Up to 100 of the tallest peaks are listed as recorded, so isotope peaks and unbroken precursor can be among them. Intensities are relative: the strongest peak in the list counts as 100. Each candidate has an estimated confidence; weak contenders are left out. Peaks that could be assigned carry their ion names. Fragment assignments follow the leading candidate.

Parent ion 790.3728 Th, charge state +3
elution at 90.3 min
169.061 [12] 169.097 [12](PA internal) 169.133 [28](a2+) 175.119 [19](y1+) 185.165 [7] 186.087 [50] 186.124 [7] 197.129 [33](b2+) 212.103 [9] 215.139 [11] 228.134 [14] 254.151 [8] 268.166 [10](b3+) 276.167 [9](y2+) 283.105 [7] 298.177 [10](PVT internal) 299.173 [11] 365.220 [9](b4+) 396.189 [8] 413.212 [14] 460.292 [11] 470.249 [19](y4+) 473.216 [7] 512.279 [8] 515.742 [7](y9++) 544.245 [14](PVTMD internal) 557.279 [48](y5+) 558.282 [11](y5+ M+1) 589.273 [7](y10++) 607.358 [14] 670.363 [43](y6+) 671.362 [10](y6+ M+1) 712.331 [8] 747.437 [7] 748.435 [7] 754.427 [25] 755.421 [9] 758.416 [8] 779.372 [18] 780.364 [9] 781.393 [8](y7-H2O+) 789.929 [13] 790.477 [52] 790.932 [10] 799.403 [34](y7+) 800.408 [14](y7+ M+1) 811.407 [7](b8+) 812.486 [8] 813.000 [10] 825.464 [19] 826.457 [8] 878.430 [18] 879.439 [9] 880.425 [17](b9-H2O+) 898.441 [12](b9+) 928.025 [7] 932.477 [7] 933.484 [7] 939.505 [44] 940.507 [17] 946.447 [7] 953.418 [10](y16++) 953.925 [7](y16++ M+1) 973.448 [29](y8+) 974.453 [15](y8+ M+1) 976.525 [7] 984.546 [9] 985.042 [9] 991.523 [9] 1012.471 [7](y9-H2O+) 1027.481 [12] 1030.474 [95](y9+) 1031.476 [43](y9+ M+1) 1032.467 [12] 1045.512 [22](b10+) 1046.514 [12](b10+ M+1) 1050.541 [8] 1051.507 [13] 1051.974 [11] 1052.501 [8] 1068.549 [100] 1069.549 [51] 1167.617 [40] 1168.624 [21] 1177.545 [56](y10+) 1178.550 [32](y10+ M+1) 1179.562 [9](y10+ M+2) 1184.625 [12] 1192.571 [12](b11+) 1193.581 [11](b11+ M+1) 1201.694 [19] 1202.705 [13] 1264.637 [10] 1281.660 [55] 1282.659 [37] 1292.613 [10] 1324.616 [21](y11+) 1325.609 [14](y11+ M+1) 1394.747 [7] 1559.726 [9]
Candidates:
#1 VPAPVTMDSFFFGC(+71.04)ELSGHTR, 0.90
PTMs: propionamide on C14; Theoretical neutral mass: 2368.0980 Da; Mass error: -0.6 ppm; Intensity explained: 44%; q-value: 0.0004; From protein: Nucleoplasmin-3 (NPM3, O75607); Location: 28-48; Measured neutral mass: 2368.097 Da; Residues whose order the peaks leave open: V1-P2, T6-D8, G18-H19

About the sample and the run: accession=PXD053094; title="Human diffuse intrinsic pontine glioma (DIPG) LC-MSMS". Sample species: Homo sapiens. Sample details: material: anti-Flag immunoprecipitate from whole-cell lysate; extract: Flag affinity pull-down, SDS-PAGE gel bands. The enzyme used for digestion was trypsin. For these measurements the instrument was Q Exactive HF and fragmentation was done by HCD.